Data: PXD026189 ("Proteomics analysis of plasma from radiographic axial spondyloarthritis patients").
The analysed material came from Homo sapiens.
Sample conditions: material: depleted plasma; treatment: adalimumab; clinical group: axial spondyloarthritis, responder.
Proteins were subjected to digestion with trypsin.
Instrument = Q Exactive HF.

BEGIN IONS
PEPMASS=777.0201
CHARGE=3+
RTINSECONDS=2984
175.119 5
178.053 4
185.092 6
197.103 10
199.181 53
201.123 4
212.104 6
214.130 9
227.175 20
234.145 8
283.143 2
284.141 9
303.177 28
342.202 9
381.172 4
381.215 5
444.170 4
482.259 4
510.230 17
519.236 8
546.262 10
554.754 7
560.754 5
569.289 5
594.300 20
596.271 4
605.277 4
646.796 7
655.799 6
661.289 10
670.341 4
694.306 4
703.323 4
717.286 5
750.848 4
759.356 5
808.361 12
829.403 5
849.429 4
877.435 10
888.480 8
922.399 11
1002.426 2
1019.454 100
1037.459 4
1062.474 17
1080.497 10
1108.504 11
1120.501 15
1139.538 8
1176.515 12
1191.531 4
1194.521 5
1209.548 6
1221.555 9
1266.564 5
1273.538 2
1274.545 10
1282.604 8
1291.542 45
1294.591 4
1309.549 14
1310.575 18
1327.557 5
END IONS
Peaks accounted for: [(175.119, "y1"), (303.177, "y2"), (546.262, "y4"), (661.289, "y5"), (808.361, "y6"), (922.399, "y7"), (1019.454, "y8"), (510.230, "y8²⁺"), (1120.501, "y9"), (560.754, "y9²⁺"), (1221.555, "y10"), (646.796, "y11²⁺"), (214.130, "b2"), (594.300, "b6"), (877.435, "b8"), (1037.459, "b9"), (519.236, "b9²⁺"), (1108.504, "b10"), (554.754, "b10²⁺"), (1209.548, "b11"), (605.277, "b11²⁺"), (655.799, "b12²⁺"), (1002.426, "y8-NH3"), (197.103, "b2-NH3"), (1191.531, "b11-H2O"), (596.271, "b11-H2O²⁺"), (1080.497, "a10"), (212.104, "int(PN)"), (284.141, "int(PW)"), (444.170, "int(PWC[+57.0215])"), (717.286, "int(PNFDQD)")]
Assignment: GRPGPQ[+0.9840]PWC[+57.0215]ATTPNFDQDQR [95%]
PTMs: deamidation on Q6 and carbamidomethylation on C9; Elemental formula: C99H145N31O33S; Calculated monoisotopic mass: 2328.0342 Da; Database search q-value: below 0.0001; From protein: Coagulation factor XII (F12, P00748); Species: Homo sapiens; Measured neutral mass: 2328.038 Da